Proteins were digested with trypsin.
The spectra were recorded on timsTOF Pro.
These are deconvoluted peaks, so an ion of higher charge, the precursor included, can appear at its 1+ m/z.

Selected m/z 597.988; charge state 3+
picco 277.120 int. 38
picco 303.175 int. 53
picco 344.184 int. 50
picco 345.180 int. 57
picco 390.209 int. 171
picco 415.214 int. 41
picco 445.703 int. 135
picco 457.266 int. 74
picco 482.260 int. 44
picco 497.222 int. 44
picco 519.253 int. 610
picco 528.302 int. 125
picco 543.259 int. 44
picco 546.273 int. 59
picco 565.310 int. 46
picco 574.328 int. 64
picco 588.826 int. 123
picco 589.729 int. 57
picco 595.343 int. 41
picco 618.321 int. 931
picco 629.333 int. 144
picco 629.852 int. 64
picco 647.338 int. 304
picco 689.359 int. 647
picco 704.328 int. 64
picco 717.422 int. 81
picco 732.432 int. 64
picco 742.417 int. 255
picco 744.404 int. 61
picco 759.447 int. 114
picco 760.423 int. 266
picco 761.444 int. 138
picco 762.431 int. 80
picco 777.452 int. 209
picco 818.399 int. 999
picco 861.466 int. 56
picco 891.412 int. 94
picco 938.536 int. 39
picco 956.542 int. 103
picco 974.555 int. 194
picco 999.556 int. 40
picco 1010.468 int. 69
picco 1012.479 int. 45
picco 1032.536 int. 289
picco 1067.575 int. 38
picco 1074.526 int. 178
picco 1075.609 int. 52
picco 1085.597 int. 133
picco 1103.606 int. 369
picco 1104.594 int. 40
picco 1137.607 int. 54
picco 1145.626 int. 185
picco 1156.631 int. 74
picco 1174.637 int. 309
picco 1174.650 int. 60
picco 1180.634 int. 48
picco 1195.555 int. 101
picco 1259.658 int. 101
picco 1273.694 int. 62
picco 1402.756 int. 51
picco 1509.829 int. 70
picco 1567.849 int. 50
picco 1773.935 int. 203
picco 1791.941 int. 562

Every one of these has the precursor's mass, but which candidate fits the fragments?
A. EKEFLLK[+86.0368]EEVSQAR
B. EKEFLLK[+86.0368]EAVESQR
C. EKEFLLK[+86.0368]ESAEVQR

Pick B, EKEFLLK[+86.0368]EAVESQR. Series b and y, matched ions: 10 for A, 17 for B and 11 for C.

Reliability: 0.90
Identified fragments:
  303.175 y2+
  390.209 y3+
  519.253 y4+
  618.321 y5+
  689.359 y6+
  345.180 y6++
  818.399 y7+
  1032.536 y8+
  1145.626 y9+
  629.852 y10++
  647.338 b5+
  760.423 b6+
  974.555 b7+
  1103.606 b8+
  1174.637 b9+
  1273.694 b10+
  1402.756 b11+
  629.333 b5-H2O+
  742.417 b6-H2O+
  956.542 b7-H2O+
  1085.597 b8-H2O+
  1156.631 b9-H2O+
  732.432 a6+
  1075.609 a8+
  1791.941 p+
  277.120 internal-EF
  344.184 internal-K[+86.0368]E
  457.266 internal-LK[+86.0368]E
  528.302 internal-LK[+86.0368]EA